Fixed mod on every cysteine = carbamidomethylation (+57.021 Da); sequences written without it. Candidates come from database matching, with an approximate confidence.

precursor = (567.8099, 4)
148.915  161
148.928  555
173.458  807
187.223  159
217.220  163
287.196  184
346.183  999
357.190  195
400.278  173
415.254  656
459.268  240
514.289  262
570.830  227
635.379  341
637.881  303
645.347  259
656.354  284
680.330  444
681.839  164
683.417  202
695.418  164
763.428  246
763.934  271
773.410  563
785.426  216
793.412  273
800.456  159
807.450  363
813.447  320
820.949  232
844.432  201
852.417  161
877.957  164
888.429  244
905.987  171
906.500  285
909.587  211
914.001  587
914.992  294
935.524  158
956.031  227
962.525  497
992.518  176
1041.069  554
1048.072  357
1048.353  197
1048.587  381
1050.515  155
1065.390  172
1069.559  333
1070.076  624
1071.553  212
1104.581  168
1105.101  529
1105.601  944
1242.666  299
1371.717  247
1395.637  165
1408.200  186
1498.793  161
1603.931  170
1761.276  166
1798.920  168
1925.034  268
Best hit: DGRLWAGDQILEVNGIDLRK
Confidence: 99%
Lower-ranked matches: nothing close
Modifications: none; Elemental formula: C99H162N30O31; Bonds covered: 12 of 19; Taxon: Mus musculus
Explained peaks:
287.196,z2+
400.278,z3+
514.289,z9++
570.830,z10++
905.987,z16++
962.525,z17++
346.183,c3+
459.268,c4+
645.347,c5+
773.410,c7+
888.429,c8+
1242.666,c11+
1371.717,c12+
877.957,c16++
1070.076,c19++

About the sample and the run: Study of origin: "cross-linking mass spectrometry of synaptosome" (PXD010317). The biological material was derived from Mus musculus. Experimental condition: run type: fraction series; strain: C57BL/6; material: cerebellum; extract: synaptosome fraction; treatment: DSSO cross-linking; fraction: SCX fraction 18. The proteins had been digested by trypsin. The instrument was LTQ Orbitrap Elite, and the fragmentation method was ETD.